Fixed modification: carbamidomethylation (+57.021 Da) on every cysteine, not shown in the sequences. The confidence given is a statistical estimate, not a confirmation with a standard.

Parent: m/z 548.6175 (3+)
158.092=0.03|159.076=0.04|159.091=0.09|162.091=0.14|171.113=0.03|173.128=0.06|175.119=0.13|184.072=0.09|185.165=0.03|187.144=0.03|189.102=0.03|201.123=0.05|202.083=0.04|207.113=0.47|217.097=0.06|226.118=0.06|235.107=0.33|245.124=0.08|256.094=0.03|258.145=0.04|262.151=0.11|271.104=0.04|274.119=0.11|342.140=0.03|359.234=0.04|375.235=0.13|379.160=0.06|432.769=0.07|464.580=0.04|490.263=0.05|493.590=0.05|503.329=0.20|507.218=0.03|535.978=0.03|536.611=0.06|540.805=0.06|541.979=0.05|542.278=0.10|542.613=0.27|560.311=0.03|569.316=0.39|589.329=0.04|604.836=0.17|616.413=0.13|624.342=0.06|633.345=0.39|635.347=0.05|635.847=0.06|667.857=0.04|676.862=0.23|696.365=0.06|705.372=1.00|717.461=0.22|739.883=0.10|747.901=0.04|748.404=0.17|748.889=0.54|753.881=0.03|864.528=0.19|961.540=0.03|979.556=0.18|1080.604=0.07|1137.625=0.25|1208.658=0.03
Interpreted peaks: 175.12 y1; 262.15 y2; 375.24 y3; 503.33 y4; 616.41 y5; 717.46 y6; 359.23 y6^2; 864.53 y7; 432.77 y7^2; 979.56 y8; 1080.60 y9; 540.81 y9^2; 1137.63 y10; 569.32 y10^2; 1208.66 y11; 604.84 y11^2; 633.35 y12^2; 676.86 y13^2; 705.37 y14^2; 748.89 y15^2; 235.11 b2; 379.16 b4; 507.22 b6; 158.09 y1-NH3; 245.12 y2-NH3; 961.54 y8-H2O; 560.31 y10-H2O^2; 624.34 y12-H2O^2; 667.86 y13-H2O^2; 696.37 y14-H2O^2; 739.88 y15-H2O^2; 217.10 b2-H2O; 274.12 b3-H2O; 207.11 a2; 542.61 precursor-H2O^3; 159.08 int GT; 173.13 int IS-CO; 184.07 int GSG-H2O; 201.12 int IS; 202.08 int GSG
Proposed sequence: FSGSGAGTDFTLKISR
Chance of being right: 99%
Not ruled out: none in contention
Elemental formula: C72H114N20O24 | Theoretical neutral mass: 1642.8315 Da | Error: -0.5 ppm | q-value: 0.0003 | Stretches of unproven order: none

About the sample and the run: Sample details: material: plasma. Digestion protease: trypsin. Spectra were acquired by HCD fragmentation.